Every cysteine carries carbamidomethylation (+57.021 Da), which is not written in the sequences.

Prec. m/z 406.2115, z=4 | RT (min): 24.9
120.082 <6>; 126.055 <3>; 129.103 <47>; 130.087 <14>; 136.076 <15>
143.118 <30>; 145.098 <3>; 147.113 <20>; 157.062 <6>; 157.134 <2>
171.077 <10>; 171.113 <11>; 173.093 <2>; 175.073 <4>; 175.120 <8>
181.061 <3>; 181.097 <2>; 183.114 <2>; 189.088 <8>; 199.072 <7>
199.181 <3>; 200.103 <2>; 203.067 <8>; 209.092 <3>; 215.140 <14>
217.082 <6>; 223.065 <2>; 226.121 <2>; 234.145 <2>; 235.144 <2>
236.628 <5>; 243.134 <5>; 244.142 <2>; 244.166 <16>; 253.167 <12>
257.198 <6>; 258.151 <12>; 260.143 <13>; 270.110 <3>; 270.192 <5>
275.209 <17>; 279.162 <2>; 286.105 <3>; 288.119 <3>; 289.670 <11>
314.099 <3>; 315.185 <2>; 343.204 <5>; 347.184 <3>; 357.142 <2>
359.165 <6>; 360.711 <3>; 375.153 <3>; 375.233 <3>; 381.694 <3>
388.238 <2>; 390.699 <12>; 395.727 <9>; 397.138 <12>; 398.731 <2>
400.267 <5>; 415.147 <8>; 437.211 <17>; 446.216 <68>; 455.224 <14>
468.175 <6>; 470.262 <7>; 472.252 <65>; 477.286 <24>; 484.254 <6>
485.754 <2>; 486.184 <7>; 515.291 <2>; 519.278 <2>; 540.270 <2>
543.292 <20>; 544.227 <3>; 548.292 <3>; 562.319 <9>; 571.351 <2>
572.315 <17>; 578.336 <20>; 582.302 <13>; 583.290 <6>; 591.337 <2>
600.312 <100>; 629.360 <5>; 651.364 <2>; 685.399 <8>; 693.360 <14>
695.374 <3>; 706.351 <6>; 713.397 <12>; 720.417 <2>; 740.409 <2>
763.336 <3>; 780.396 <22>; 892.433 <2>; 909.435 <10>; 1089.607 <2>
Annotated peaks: 147.113 is y1, 275.209 is y2, 477.286 is y4, 578.336 is y5, 289.670 is y5^2, 693.360 is y6, 347.184 is y6^2, 780.396 is y7, 390.699 is y7^2, 909.435 is y8, 455.224 is y8^2, 540.270 is y10^2, 270.192 is b2, 472.252 is b4, 236.628 is b4^2, 543.292 is b5, 600.312 is b6, 713.397 is b7, 129.103 is y1-H2O, 130.087 is y1-NH3, 257.198 is y2-H2O, 388.238 is y3-H2O, 381.694 is y7-H2O^2, 446.216 is y8-H2O^2, 253.167 is b2-NH3, 582.302 is b6-H2O, 583.290 is b6-NH3, 695.374 is b7-H2O, 515.291 is a5, 572.315 is a6, 685.399 is a7, 143.118 is int(GL-CO), 145.098 is int(TA-CO), 171.113 is int(GL), 173.093 is int(TA), 175.073 is int(SD-CO), 189.088 is int(ES-CO), 199.072 is int(ES-H2O), 203.067 is int(SD), 215.140 is int(LE-CO), 217.082 is int(ES), 243.134 is int(LE), 244.142 is int(RS), 260.143 is int(MK), 270.110 is int(DTA-H2O), 288.119 is int(DTA), 359.165 is int(RSD), 375.153 is int(SDTA)
Best candidate: LRSDAGLESDTAMKK
Conf.: 99%
Monoisotopic mass: 1620.8141 Da
Error: +1.7 ppm
Matched intensity: 74%
Bonds covered: 11 of 14
Source protein: Nucleolar RNA helicase 2 (DDX21, Q9NR30)
Residues: 5-19
Order not fixed by the main ion series: L1-R2, S3-D4, A12-M13

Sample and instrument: Taxonomy: Homo sapiens. Conditions of this sample: treatment: SP1 motif DNA; method: label-free; digestion: trypsin and LysC. The digestion used trypsin. Peptide fragmentation: HCD.